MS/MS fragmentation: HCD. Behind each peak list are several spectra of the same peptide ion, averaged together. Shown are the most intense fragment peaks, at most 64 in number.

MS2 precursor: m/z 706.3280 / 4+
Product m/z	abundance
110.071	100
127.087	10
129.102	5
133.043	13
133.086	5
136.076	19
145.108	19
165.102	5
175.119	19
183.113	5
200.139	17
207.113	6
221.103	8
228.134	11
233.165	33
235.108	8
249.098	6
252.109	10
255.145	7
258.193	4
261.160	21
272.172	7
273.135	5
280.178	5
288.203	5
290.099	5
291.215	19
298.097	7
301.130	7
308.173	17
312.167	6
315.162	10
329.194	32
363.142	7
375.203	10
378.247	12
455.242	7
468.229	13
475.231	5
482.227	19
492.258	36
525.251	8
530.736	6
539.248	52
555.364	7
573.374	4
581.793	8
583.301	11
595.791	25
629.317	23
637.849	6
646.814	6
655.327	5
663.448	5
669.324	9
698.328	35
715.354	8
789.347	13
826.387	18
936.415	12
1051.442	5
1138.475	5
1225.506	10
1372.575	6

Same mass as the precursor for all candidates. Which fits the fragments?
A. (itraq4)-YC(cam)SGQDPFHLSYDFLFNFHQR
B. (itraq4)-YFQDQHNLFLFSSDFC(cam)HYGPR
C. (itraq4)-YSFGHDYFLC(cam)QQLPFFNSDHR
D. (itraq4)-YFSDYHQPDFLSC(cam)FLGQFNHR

Option B: (itraq4)-YFQDQHNLFLFSSDFC(cam)HYGPR. Counting the matched b and y ions gives 2 for A, 22 for B, 3 for C and 4 for D.

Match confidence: firm
Marked peaks:
ion	m/z
y1	175.119
y2	272.172
y3	329.194
y3^2	165.102
y4	492.258
y5	629.317
y5^2	315.162
y6	789.347
y7	936.415
y8	1051.442
y9	1138.475
y10	1225.506
y11	1372.575
b1	308.173
b2	455.242
b3	583.301
b4	698.328
b5	826.387
b6^2	482.227
b7^2	539.248
b8^2	595.791
b9^2	669.324
y2-NH3	255.145
y3-NH3	312.167
y4-NH3	475.231
b7-NH3^2	530.736
a1	280.178
int NL-CO	200.139
int FS-CO	207.113
int NL	228.134
int LF-CO	233.165
int FS	235.108
int HN	252.109
int LF	261.160
int HY-CO	273.135
int SSD	290.099
int C(cam)H	298.097
int HY	301.130
int NLF	375.203
imm(H)	110.071
imm(C(cam))	133.043
imm(Y)	136.076
cleaved tag	145.108